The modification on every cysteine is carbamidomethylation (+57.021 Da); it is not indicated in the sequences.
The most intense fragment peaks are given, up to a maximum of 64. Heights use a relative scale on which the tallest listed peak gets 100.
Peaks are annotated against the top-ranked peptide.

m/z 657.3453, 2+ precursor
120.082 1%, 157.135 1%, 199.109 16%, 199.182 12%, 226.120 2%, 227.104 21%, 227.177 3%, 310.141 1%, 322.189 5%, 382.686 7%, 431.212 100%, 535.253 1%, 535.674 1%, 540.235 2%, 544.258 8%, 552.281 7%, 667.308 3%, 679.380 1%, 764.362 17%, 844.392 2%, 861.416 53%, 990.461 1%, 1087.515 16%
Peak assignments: 431.21 (y7++); 861.42 (y7); 227.10 (PQ(deam) internal); 764.36 (y6); 199.11 (PQ(deam)-CO internal); 1087.52 (y9); 199.18 (a2); 544.26 (y9++); 382.69 (y6++); 552.28 (y4); 322.19 (y2); 667.31 (y5); 227.18 (b2); 540.24 (PPDTE internal); 844.39 (y7-NH3); 535.25 (y4-NH3); 990.46 (y8); 310.14 (PPD internal); 120.08 (imm F)
Best match: LLPQ(deam)PPDTEFR (0.99)
Chemical formula: C60H92N14O19
Calculated monoisotopic mass: 1312.6663 Da
Bonds covered: 7 of 10
Neutral mass: 1312.676 Da

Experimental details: Sampled organism(s): Homo sapiens. The protease used was trypsin. Note that fragmentation was by HCD.